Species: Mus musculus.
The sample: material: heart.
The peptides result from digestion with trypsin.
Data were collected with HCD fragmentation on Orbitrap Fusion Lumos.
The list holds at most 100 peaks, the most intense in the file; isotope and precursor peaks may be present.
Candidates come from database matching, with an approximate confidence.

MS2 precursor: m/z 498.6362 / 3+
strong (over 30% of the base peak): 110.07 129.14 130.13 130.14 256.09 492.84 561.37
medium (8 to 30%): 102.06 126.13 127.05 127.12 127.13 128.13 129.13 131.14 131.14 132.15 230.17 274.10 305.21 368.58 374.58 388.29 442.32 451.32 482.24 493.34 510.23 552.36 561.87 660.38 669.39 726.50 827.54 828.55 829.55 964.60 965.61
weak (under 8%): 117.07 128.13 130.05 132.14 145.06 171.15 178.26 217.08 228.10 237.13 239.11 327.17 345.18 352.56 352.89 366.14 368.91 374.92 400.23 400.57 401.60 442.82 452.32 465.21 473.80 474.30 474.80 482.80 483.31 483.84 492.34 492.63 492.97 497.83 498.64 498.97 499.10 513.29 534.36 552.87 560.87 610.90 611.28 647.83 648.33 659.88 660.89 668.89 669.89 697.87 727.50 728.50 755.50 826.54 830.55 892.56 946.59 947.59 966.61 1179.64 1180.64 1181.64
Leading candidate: GSEVHTK[+304.2071]K[+304.2071]
Confidence in the match: very strong
Chemical formula: C53[13C]14H114N14[15N]4O19
Monoisotopic mass: 1492.8859 Da
Intensity explained: 69%
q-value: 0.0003
Taxon: Mus musculus
Identified fragments:
102.06,imm E
110.07,imm H
117.07,a2
126.13,reporter ion
127.12,reporter ion
127.13,reporter ion
128.13,reporter ion
128.13,reporter ion
129.13,reporter ion
129.14,reporter ion
130.13,reporter ion
130.14,reporter ion
131.14,reporter ion
131.14,reporter ion
132.14,reporter ion
132.15,reporter ion
145.06,b2
217.08,SE internal
237.13,VH internal
239.11,HT internal
256.09,b3-H2O
274.10,b3
305.21,cleaved tag
442.32,y2^2
442.82,y2^2 13C
451.32,y1
452.32,y1 13C
482.24,a5
492.63,precursor-H2O^3
492.84,y3^2
492.97,precursor-H2O^3 13C
493.34,y3^2 13C
498.64,precursor^3
498.97,precursor^3 13C
510.23,b5
513.29,b7-H2O^2
534.36,TK[+304.2071] internal
552.36,y4-H2O^2
552.87,y4-H2O^2 13C
561.37,y4^2
561.87,y4^2 13C
610.90,y5^2
611.28,b6